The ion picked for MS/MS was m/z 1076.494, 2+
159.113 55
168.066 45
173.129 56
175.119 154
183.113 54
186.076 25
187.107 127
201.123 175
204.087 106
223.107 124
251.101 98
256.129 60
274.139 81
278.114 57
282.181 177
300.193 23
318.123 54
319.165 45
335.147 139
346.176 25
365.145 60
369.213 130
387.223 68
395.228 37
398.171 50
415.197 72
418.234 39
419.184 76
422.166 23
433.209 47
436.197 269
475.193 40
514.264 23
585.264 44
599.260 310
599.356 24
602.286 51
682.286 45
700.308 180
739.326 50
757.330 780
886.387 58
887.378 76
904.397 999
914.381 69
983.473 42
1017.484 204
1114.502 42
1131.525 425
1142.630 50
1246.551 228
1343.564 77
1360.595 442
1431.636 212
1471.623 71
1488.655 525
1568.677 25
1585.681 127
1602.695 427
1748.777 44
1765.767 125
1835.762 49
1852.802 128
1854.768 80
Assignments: y1 +R 175.12; y2 +C[Carbamidomethyl] 335.15; y3 +T 436.20; y4 +Y 599.26; y5 +T 700.31; y6 +G 757.33; y7 +F 904.40; y8 +I 1017.48; y9 +N 1131.53; y10 +D 1246.55; y11 +N 1360.60; y12 +A 1431.64; y13 +G 1488.66; y14 +N 1602.70; y15 +Y 1765.77; y16 +S 1852.80; b2 +LS 201.12; b3 +V 300.19; b4 +S 387.22; y2-NH3 318.12; y6-H2O 739.33; y7-H2O 886.39; y7-NH3 887.38; y9-NH3 1114.50; y11-NH3 1343.56; y13-NH3 1471.62; y14-NH3 1585.68; y16-NH3 1835.76; b2-H2O 183.11; b3-H2O 282.18; b4-H2O 369.21; a2 173.13; internal SV-CO 159.11; internal SV 187.11; internal SY-CO 223.11; internal SY 251.10; internal SVS-H2O 256.13; internal SVS 274.14; internal YN 278.11; internal SYN 365.15; internal SYNG 422.17
Candidates, best first: {"LSVSYNGANDNIFGTYTC[Carbamidomethyl]R": 0.99}
Monoisotopic mass: 2150.9691 Da
Bond coverage: 17 of 18
Organism: Dreissena polymorpha
Residues the ladder does not order: L1-S2

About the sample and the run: The biological source of the sample is Dreissena polymorpha. The digesting enzyme was trypsin. MS/MS acquired on Q Exactive HF.